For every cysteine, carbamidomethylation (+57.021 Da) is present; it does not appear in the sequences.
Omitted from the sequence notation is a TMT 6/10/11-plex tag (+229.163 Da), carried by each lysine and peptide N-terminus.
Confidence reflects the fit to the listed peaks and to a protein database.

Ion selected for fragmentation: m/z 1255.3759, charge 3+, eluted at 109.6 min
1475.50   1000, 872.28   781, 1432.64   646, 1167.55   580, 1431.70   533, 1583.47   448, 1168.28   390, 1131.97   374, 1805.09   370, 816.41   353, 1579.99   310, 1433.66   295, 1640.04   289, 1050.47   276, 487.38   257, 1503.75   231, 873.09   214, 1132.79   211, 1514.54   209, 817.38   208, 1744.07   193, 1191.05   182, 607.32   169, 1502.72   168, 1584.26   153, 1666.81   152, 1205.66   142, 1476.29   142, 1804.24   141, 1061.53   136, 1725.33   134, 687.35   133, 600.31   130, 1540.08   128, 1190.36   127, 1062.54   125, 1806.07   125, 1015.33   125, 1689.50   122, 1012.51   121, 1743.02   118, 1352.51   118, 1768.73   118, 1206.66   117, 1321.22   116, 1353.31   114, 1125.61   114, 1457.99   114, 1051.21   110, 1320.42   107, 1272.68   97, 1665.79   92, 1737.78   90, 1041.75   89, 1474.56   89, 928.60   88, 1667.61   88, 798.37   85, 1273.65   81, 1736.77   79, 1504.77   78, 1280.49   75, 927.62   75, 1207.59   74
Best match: SAVLSEPVLFLKPSTAYAPEGSPILMPAYTR (0.99)
PTMs: only the fixed ones; Chemical formula: C169[13C]8H281N37[15N]2O48S; Share of listed intensity explained: 43%; Backbone bonds with an ion: 16 of 30; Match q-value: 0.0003; Source protein: Oxaloacetate tautomerase FAHD1, mitochondrial (FAHD1, Q6P587); Organism: Homo sapiens; Observed mass: 3763.106 Da
Fragment matches: 487.38: b3 | 600.31: b4 | 607.32: y5 | 687.35: b5 | 798.37: b6-H2O | 816.41: b6 | 817.38: b6 M+1 | 872.28: b12 2+ | 1012.51: b8 | 1050.47: b16 2+ | 1061.53: y9 | 1125.61: b9 | 1131.97: b17 2+ | 1167.55: b18 2+ | 1190.36: y20 2+ | 1205.66: y11 | 1206.66: y11 M+1 | 1272.68: b10 | 1273.65: b10 M+1 | 1280.49: b20 2+ | 1320.42: y22 2+ | 1352.51: b22 2+ | 1431.70: y13 | 1502.72: y14 | 1665.79: y15 | 1736.77: y16 | 1737.78: y16 M+1 | 1743.02: b12

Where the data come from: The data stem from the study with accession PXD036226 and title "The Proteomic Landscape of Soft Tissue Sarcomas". Material from Homo sapiens was analysed. Recorded for this sample: material: formalin-fixed paraffin-embedded tumour tissue; clinical group: soft tissue sarcoma; mixed: 10 sarcoma patient samples plus pooled reference; fraction: high-pH fraction 04. The protein sample was treated with trypsin for digestion. Setup: Orbitrap Fusion Lumos, CID. Expect fragment mass errors of up to 0.5 m/z.